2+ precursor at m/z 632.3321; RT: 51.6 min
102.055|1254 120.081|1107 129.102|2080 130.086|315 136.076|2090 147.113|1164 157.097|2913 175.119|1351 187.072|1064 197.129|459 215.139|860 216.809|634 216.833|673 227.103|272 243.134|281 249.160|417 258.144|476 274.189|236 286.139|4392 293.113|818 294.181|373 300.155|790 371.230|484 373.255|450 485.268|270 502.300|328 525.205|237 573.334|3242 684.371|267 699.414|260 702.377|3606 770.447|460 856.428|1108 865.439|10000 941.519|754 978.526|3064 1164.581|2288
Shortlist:
1. VGEIYEAEVVR | 0.99
Formula: C56H90N14O19 | Calculated monoisotopic mass: 1262.6507 Da | Error: -0.8 ppm | Matched intensity: 83% | Cleavages seen: 10 of 10 | Protein match: Polyribonucleotide nucleotidyltransferase (pnp, Q8DWB2) | Species: Streptococcus mutans | Order not fixed by the main ion series: none
Peak assignments: y1 = 175.119; y2 = 274.189; y3 = 373.255; y4 = 502.300; y5 = 573.334; y6 = 702.377; y7 = 865.439; y8 = 978.526; y10 = 1164.581; b2 = 157.097; b3 = 286.139; y4-17 = 485.268; y6-18 = 684.371; a2 = 129.102; a3 = 258.144; internal-GE = 187.072; internal-EI-28 = 215.139; internal-EI = 243.134; internal-YE = 293.113; internal-GEI = 300.155; imm. E = 102.055; imm. Y = 136.076

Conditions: The sample analysed here came from Streptococcus mutans serotype C. Digested with trypsin. Acquired on Q Exactive HF.